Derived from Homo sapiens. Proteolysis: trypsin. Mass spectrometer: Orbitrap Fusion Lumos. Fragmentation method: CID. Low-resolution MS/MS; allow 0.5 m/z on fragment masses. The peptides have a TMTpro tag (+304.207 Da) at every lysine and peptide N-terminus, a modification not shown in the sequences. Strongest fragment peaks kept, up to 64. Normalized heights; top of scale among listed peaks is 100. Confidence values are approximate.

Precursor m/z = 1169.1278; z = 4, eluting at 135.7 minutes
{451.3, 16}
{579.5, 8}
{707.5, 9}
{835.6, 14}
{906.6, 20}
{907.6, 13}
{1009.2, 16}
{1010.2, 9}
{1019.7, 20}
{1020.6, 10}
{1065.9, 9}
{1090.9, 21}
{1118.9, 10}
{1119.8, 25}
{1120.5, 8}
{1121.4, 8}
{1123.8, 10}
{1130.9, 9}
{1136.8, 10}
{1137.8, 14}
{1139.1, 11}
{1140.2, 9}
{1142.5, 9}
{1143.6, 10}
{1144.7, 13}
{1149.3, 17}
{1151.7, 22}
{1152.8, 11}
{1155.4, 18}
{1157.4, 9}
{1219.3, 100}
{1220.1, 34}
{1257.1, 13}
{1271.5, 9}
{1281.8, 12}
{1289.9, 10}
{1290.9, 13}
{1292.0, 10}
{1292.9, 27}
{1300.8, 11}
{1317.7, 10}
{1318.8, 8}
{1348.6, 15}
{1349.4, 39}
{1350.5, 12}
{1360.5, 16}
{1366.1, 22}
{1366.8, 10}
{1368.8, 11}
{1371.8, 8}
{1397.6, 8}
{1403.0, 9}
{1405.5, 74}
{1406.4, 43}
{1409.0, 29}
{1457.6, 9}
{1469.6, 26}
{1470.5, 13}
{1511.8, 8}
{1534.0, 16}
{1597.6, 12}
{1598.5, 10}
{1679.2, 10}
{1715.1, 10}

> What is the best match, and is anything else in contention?
* QQELTALYQMQHLQYQQFLIQQQYAQVLAQQQK - 99%

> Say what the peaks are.
- 451.3: y1
- 579.5: y2
- 707.5: y3
- 835.6: y4
- 906.6: y5
- 907.6: y5 iso1
- 1009.2: b14(2+)
- 1019.7: y6
- 1020.6: y6 iso1
- 1090.9: b15(2+)
- 1118.9: y7
- 1119.8: y16(2+)
- 1300.8: y9-17
- 1317.7: y9
- 1318.8: y9 iso1
- 1348.6: b19(2+)
- 1405.5: b20(2+)
- 1469.6: b21(2+)
- 1597.6: b23(2+)
- 1679.2: b24(2+)